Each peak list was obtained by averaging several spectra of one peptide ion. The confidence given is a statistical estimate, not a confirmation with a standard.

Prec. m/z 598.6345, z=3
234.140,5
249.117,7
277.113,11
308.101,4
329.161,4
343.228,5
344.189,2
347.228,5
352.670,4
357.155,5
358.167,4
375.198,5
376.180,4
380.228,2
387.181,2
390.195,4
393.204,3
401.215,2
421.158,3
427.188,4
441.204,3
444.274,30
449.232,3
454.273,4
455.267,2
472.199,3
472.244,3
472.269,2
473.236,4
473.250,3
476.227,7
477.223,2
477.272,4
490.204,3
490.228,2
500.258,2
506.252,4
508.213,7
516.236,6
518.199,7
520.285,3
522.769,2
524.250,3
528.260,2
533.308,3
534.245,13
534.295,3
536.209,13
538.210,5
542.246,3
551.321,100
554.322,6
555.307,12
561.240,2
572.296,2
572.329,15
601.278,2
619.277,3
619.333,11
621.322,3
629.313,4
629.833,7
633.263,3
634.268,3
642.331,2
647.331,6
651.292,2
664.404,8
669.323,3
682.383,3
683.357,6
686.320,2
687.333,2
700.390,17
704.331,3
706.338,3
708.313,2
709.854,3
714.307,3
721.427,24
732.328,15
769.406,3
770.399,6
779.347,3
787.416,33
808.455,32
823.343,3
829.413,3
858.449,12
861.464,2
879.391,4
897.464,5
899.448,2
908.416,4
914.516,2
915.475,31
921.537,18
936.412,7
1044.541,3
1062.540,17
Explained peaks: 234.140 -> y2, 308.101 -> FC[Carbamidomethyl] internal, 344.189 -> PVF internal, 347.228 -> y3, 357.155 -> C[Carbamidomethyl]PV internal, 358.167 -> b3-H2O, 375.198 -> VFGA internal, 376.180 -> b3, 401.215 -> PVFG internal, 441.204 -> SQQP internal, 444.274 -> y4, 449.232 -> y9-H2O 2+, 472.244 -> PVFGA internal, 508.213 -> a4, 518.199 -> b4-H2O, 522.769 -> y10-H2O 2+, 536.209 -> b4, 554.322 -> y5-H2O, 555.307 -> y5-NH3, 572.296 -> y11-H2O 2+, 572.329 -> y5, 621.322 -> y12-NH3 2+, 629.833 -> y12 2+, 633.263 -> b5, 682.383 -> y6-H2O, 683.357 -> y6-NH3, 700.390 -> y6, 704.331 -> a6, 709.854 -> y13 2+, 714.307 -> b6-H2O, 732.328 -> b6, 769.406 -> y7-H2O, 770.399 -> y7-NH3, 787.416 -> y7, 858.449 -> y8, 879.391 -> b7, 897.464 -> y9-H2O, 908.416 -> a8, 915.475 -> y9, 936.412 -> b8, 1044.541 -> y10-H2O, 1062.540 -> y10
Rank 1: EVFC[Carbamidomethyl]PVFGASQQPISK [almost certain, 99%]
Monoisotopic mass: 1792.8818 Da
Matched intensity: 46%
Bonds covered: 12 of 15

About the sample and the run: Sample: Zea mays. Fragment ions were generated by CID.